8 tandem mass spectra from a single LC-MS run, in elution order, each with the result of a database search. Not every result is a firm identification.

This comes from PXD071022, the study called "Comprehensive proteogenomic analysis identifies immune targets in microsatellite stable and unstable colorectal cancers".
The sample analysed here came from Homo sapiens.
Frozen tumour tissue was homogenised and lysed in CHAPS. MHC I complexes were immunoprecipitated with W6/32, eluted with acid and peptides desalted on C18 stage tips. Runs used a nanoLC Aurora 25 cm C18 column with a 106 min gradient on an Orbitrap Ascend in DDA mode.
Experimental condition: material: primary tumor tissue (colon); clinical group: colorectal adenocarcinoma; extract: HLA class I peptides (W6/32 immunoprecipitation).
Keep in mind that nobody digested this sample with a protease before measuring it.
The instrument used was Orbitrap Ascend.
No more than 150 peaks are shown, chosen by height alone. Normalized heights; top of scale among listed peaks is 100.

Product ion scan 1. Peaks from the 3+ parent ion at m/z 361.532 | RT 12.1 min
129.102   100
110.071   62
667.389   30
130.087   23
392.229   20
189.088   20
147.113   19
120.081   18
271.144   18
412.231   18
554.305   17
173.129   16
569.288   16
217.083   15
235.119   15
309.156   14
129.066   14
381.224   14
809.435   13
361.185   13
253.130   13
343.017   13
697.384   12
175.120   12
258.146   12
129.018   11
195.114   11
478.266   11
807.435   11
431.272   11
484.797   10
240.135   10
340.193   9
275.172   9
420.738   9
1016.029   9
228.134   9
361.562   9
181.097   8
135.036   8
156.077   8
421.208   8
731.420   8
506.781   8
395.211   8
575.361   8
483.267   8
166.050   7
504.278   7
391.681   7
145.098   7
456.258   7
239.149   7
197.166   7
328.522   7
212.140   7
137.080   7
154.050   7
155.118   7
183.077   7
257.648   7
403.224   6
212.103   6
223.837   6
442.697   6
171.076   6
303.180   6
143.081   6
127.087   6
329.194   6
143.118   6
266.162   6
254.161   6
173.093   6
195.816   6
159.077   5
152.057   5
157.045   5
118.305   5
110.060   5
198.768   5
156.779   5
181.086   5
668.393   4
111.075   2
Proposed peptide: no reliable match
Neutral mass: 1081.574 Da

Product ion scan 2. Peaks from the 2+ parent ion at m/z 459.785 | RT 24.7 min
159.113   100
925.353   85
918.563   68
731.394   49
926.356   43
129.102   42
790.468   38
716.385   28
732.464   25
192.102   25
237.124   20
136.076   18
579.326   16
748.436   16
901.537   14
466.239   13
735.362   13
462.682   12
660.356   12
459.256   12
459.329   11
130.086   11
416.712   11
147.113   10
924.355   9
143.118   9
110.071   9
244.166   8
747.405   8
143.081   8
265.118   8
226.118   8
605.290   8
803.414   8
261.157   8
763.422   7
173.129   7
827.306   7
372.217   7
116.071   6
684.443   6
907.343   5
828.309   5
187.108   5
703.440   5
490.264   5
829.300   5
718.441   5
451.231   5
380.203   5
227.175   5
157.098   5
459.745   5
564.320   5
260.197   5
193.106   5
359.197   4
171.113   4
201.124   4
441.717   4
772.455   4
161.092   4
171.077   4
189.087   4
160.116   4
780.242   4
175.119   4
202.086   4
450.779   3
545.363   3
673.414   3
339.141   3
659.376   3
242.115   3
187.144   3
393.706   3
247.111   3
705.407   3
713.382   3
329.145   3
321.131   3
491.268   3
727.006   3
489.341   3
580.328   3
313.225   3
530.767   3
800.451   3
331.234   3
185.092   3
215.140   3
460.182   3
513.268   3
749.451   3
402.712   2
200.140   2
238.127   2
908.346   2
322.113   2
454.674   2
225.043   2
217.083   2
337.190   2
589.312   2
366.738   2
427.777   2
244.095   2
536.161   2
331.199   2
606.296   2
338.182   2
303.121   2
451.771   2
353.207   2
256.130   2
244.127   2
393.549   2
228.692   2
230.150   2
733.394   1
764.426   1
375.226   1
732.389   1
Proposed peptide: KSGTTIALK (90%)
Molecular formula: C40H75N11O13
Intensity explained: 19%
Bond coverage: 6 of 8
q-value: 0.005
Neutral mass: 917.555 Da
Fragment assignments: 147.113 [y1]; 260.197 [y2]; 331.234 [y3]; 545.363 [y5]; 703.440 [y7]; 790.468 [y8]; 659.376 [b7]; 772.455 [b8]; 129.102 [y1-H2O]; 130.086 [y1-NH3]; 313.225 [y3-H2O]; 256.130 [b3-NH3]; 450.779 [p-H2O(2+)]; 918.563 [p]

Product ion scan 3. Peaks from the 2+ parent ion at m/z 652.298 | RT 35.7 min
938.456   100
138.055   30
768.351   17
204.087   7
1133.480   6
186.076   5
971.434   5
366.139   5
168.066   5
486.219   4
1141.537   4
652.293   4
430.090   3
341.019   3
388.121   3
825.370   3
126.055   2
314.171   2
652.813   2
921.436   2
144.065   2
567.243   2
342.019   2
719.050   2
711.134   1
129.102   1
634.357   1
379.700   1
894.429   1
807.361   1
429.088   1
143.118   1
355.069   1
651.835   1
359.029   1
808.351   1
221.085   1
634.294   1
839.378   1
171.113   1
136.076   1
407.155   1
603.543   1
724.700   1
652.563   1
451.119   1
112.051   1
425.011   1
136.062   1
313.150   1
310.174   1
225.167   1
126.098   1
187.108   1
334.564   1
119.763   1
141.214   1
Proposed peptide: no confident match
Neutral mass: 1302.581 Da

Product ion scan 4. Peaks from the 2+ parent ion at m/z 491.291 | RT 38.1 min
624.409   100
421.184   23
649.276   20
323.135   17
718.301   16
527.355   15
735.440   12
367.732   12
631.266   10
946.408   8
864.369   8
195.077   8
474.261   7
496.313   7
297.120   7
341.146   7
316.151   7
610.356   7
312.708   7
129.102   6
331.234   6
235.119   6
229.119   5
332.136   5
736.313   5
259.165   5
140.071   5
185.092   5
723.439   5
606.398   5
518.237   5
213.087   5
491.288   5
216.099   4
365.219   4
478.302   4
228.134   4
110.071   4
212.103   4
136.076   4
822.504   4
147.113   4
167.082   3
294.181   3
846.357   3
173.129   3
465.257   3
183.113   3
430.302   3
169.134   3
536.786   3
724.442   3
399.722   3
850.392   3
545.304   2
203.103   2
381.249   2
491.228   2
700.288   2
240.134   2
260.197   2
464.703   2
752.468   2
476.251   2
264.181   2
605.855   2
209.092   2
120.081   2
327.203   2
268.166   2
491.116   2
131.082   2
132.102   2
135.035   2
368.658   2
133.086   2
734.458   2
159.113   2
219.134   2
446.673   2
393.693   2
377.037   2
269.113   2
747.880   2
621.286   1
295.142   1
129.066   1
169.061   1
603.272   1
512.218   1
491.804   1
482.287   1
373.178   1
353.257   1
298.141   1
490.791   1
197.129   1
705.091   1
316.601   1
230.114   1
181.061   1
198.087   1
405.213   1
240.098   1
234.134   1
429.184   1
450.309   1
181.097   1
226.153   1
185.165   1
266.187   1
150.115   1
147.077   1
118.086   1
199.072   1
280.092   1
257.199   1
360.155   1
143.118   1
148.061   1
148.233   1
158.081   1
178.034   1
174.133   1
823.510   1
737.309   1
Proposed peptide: AGTQPGPLLK (95%)
Molecular formula: C44H76N12O13
Intensity explained: 33%
Bond coverage: 6 of 9
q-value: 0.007
Neutral mass: 980.567 Da
Fragment assignments: 147.113 [y1]; 260.197 [y2]; 527.355 [y5]; 264.181 [y5(2+)]; 624.409 [y6]; 312.708 [y6(2+)]; 752.468 [y7]; 129.066 [b2]; 230.114 [b3]; 129.102 [y1-H2O]; 735.440 [y7-NH3]; 212.103 [b3-H2O]; 341.146 [b4-NH3]; 482.287 [p-H2O(2+)]; 491.288 [p(2+)]; 268.166 [internal GPL]; 365.219 [internal PGPL]; 381.249 [internal GPLL]; 478.302 [internal PGPLL]

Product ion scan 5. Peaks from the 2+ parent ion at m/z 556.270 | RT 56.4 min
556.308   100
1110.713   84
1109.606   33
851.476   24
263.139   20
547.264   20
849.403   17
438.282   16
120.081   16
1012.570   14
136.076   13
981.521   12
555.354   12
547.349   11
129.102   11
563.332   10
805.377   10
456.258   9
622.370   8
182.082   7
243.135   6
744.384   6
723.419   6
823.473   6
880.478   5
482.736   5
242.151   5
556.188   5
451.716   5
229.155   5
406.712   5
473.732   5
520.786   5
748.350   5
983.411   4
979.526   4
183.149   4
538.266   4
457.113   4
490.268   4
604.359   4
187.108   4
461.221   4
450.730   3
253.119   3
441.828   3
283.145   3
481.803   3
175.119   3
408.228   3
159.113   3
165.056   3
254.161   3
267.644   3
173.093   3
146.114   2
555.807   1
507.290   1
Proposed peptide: unknown
Neutral mass: 1110.525 Da

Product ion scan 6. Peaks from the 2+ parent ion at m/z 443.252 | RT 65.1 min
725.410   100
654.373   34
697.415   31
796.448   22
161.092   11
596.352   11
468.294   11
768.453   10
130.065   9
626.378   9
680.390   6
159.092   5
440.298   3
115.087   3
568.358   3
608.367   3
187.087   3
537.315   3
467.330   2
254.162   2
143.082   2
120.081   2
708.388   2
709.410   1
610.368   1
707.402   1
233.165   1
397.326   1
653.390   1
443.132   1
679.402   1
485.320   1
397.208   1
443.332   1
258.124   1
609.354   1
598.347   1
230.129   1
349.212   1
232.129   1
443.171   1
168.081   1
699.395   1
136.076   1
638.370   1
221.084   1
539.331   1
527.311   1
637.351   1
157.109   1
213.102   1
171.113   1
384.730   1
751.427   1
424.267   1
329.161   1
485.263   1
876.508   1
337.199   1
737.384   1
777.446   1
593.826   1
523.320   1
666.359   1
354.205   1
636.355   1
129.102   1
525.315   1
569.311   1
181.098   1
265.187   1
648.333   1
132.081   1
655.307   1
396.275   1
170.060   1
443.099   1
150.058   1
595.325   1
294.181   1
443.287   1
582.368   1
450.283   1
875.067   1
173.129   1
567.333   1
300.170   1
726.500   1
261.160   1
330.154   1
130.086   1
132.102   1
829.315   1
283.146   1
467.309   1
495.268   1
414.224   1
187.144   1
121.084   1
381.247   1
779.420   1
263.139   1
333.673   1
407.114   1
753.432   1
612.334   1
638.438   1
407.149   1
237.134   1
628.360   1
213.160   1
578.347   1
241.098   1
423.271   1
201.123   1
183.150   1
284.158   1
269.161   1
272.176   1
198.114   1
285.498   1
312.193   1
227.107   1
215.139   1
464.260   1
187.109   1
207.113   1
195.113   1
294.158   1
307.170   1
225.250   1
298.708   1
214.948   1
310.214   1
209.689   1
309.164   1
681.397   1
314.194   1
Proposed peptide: no reliable match
Neutral mass: 884.489 Da

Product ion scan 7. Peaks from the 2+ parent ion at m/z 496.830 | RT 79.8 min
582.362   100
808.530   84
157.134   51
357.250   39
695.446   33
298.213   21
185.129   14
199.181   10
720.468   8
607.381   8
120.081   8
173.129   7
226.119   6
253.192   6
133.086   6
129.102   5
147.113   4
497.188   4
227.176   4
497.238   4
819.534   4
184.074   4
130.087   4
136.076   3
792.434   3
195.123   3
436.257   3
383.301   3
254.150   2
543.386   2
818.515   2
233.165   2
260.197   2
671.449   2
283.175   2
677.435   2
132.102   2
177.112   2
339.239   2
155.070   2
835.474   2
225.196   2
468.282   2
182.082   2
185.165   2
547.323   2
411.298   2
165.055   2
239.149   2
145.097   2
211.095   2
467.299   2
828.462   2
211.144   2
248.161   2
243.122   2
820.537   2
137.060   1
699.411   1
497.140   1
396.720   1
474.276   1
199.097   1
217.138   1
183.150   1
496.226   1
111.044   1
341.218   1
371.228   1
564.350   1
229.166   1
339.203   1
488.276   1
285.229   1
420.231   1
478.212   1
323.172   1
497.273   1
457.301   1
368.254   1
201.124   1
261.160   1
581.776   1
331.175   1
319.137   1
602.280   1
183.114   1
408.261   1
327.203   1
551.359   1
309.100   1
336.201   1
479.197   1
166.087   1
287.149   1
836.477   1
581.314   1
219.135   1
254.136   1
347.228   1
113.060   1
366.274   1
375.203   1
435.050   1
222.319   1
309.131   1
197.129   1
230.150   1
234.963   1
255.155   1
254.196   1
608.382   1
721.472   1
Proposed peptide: LALLLHLSL (80%) / ALLILLIHS (5%)
Another sequence also explains some of the peaks.
Neutral mass: 991.645 Da
Fragment assignments (top candidate): 132.102 [y1]; 219.135 [y2]; 582.362 [y5]; 695.446 [y6]; 808.530 [y7]; 185.129 [b2]; 298.213 [b3]; 411.298 [b4]; 201.124 [y2-H2O]; 564.350 [y5-H2O]; 677.435 [y6-H2O]; 157.134 [a2]; 383.301 [a4]; 199.181 [internal LL-CO]; 227.176 [internal LL]
Another precursor seems to contribute: ATVIFIVTK [z=2] - 147.113 [y1]; 248.161 [y2]; 347.228 [y3]; 607.381 [y5]; 720.468 [y6]; 819.534 [y7]

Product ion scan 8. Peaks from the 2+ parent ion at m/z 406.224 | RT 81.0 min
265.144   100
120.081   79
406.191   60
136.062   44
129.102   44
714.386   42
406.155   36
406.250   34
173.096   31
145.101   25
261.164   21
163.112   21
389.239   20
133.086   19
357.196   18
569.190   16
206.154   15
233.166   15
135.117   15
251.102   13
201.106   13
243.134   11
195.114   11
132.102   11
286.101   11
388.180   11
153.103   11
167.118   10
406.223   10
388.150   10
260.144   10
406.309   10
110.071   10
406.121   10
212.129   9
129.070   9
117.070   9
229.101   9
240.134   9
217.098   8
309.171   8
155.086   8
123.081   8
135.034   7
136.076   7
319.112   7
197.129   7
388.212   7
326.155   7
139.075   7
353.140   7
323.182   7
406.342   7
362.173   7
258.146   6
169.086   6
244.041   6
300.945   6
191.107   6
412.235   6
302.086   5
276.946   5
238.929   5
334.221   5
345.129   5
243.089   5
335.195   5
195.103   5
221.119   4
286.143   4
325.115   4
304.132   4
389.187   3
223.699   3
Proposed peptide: not identified
Neutral mass: 810.433 Da